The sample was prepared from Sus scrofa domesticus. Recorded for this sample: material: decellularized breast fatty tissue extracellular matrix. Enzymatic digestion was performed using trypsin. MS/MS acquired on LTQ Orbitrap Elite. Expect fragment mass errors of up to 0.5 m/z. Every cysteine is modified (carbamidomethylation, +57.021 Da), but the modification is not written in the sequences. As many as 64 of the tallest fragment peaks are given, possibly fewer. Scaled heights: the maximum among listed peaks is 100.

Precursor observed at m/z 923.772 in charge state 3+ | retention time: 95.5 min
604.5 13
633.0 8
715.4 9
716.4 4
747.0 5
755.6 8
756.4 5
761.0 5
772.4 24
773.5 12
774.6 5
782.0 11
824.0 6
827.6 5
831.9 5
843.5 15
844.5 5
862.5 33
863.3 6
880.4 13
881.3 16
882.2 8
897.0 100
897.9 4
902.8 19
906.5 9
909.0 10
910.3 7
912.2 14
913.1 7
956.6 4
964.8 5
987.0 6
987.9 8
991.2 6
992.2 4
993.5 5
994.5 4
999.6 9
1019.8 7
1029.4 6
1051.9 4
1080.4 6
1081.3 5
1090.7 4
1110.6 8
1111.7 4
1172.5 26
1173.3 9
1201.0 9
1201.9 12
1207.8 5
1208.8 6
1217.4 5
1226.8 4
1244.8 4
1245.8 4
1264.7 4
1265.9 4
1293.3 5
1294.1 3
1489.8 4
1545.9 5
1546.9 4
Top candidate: QGPSGPSGERGPP[Oxidation]GPMGPPGLAGPP[Oxidation]GESGR
Confidence: 0.65
Peak labels: y13²⁺ (604.5); y14²⁺ (633.0); y7 (715.4); y7+i (716.4); y16²⁺ (747.0); y8 (772.4); y8+i (773.5); b17²⁺ or y25³⁺ (782.0); y18²⁺ (831.9); y9 (843.5); y9+i (844.5); y28³⁺ (862.5); y19²⁺ (880.4); y20²⁺ (909.0); y10 (956.6); y21²⁺ (987.0); b11-NH3 (993.5); b11-NH3+i (994.5); b22²⁺ (999.6); y12 (1110.6); y12+i (1111.7); y25²⁺ (1172.5); y26²⁺ (1201.0); y13 (1207.8); y14 (1264.7); y14+i (1265.9)